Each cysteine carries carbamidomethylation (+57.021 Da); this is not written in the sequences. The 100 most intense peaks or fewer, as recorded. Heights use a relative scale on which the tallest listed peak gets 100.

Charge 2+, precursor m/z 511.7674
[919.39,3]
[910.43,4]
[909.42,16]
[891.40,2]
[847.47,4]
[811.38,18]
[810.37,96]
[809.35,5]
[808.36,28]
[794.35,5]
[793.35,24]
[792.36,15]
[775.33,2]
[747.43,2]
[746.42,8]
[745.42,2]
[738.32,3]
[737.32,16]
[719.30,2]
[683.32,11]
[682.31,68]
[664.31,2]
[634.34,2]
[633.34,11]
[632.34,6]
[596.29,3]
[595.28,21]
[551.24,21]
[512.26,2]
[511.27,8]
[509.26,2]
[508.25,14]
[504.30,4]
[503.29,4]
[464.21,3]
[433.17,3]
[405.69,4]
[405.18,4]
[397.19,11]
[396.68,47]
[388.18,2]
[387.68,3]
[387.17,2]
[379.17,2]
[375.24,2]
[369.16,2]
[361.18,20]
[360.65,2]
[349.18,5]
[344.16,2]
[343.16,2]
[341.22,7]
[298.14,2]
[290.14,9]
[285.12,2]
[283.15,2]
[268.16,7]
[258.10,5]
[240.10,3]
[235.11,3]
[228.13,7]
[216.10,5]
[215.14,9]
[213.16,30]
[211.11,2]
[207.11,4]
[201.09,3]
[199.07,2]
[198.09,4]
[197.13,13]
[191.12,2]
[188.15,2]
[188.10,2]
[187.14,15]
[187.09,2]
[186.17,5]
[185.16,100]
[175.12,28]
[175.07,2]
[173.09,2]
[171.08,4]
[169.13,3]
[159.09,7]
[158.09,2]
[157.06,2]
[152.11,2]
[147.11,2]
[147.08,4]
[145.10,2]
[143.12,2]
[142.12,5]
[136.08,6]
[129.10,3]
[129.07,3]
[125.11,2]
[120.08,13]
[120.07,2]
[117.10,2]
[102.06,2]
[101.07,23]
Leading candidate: LVQSSFADR
Est. probability: 0.99
Elemental formula: C44H71N13O15 | Matched intensity: 66% | Cleavages seen: 7 of 8 | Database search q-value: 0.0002 | Protein match: Uncharacterized protein (AXG93_1962s1670, A0A176WDP0) | Location: 171-179 | Organism: Marchantia polymorpha
Ions assigned: a2 185.16; y7 810.37; y6 682.31; y7-H2O++ 396.68; b2 213.16; y1 175.12; y7-NH3 793.35; immonium Q 101.07; y5 595.28; y3 361.18; y7 isotope 811.38; y7-H2O 792.36; y4 508.25; immonium F 120.08; y7-H2O++ isotope 397.19; y6 isotope 683.32; y2 290.14; b3 341.22; VQ internal 228.13; a2 isotope 186.17; y7-NH3 isotope 794.35; QS internal 216.10; y7++ 405.69; SF-CO internal 207.11; QS-H2O internal 198.09; y5 isotope 596.29; SF internal 235.11; y3-NH3 344.16; y5++ 298.14; y1-NH3 158.09; y6-H2O 664.31; y4 isotope 509.26; QS-CO internal 188.10
Likely interfering peptide: SSTLEQSLR, 2+, precursor 510.77. Ions: b2 175.07; y3 375.24; y4 503.29; y5 632.34; y6 745.42

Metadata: Organism(s): Marchantia polymorpha. Recorded for this sample: run type: fraction series; material: thallus with rhizoids; pooled conditions: Tak-1, Tak-2, Mpfer-1, Mpmri-1; extract: strong cation exchange fractionation; fraction: SCX fraction 6. The protein sample was treated with trypsin for digestion. For these measurements the instrument was Q Exactive Plus and fragmentation was done by HCD.